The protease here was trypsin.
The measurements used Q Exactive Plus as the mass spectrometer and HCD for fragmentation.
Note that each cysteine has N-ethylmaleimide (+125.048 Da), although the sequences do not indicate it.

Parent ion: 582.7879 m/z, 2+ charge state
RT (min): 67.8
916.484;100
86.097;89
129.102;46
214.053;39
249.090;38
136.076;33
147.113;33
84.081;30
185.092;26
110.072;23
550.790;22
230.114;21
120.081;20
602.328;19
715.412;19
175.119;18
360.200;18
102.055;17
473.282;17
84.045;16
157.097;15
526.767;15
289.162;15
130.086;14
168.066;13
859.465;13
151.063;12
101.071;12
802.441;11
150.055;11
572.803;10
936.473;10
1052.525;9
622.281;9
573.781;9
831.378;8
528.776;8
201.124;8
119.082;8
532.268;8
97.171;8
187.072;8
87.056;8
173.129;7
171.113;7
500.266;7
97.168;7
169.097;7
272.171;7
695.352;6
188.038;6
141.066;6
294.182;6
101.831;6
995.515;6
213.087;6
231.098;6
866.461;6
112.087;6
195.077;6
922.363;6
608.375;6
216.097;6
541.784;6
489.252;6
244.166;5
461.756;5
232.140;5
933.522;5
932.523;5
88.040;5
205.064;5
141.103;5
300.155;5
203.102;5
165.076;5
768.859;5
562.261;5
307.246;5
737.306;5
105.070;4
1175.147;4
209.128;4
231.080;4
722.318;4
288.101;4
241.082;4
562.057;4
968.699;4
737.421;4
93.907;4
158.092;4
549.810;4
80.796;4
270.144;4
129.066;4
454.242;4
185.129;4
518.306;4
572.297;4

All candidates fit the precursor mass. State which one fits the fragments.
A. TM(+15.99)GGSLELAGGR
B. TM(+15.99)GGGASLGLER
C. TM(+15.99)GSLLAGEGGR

A
Matches (b and y ions) = 12 for A, 6 for B and 7 for C.

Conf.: very high
Assigned peaks: 84.045 = imm. E-H2O; 86.097 = imm. L/I; 102.055 = imm. E; 112.087 = imm. R-NH3; 158.092 = y1-NH3; 175.119 = y1; 185.092 = b2-CH4SO; 231.080 = b2-H2O; 232.140 = y2; 249.090 = b2; 288.101 = b3-H2O; 289.162 = y3; 360.200 = y4; 473.282 = y5; 500.266 = y11-CH4SO²⁺; 532.268 = y11²⁺; 550.790 = precursor-CH4SO²⁺; 573.781 = precursor-H2O²⁺; 602.328 = y6; 715.412 = y7; 802.441 = y8; 859.465 = y9; 916.484 = y10